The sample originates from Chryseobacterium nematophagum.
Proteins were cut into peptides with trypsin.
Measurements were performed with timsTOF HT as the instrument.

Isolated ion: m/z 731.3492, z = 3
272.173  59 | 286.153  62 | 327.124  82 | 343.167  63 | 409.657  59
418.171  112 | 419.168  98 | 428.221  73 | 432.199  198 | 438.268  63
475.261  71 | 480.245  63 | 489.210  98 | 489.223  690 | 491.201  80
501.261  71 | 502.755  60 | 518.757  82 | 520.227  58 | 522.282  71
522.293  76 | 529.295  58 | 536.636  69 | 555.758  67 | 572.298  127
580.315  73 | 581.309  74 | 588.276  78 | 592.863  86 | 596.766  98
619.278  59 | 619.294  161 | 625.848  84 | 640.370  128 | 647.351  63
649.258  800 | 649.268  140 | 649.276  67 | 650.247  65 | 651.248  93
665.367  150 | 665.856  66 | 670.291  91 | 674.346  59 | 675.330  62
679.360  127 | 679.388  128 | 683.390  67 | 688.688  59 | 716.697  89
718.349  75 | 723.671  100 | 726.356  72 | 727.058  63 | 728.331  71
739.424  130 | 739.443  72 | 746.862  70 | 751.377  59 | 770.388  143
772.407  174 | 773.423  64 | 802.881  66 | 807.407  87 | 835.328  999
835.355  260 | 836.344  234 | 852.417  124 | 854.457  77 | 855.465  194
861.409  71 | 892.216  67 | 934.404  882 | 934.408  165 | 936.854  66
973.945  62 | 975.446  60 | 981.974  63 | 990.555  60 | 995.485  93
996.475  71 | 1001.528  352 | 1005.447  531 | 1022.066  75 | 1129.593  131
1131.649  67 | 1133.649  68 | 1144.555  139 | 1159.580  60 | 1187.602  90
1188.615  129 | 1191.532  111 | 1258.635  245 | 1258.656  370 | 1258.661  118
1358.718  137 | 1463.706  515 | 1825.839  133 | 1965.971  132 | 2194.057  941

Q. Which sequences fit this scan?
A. SDKPVLVDFWAVWC(+57.02)GPC(+57.02)R
ID confidence: 99%
Could also be: -

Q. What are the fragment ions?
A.
- y6-17^2, 409.657
- y6^2, 418.171
- b4, 428.221
- y3, 432.199
- y4, 489.223
- b9^2, 501.261
- b6, 640.370
- y5, 649.258
- b12^2, 679.360
- b7, 739.443
- b13^2, 772.407
- y6, 835.328
- b14^2, 852.417
- b8, 854.457
- y7, 934.404
- y16^2, 995.485
- b9, 1001.528
- y8, 1005.447
- b10, 1187.602
- b10 M+1, 1188.615
- y9, 1191.532
- b11, 1258.656

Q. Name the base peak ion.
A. Identity of m/z 835.328: y6 - the last 6 residues (WCGPCR), charge 1+.

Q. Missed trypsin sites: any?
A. No, none.

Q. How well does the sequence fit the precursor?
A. Theoretical m/z 731.3520; mass error -3.9 ppm.

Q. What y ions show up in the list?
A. y3, y4, y5, y6, y7, y8, y9 and y16.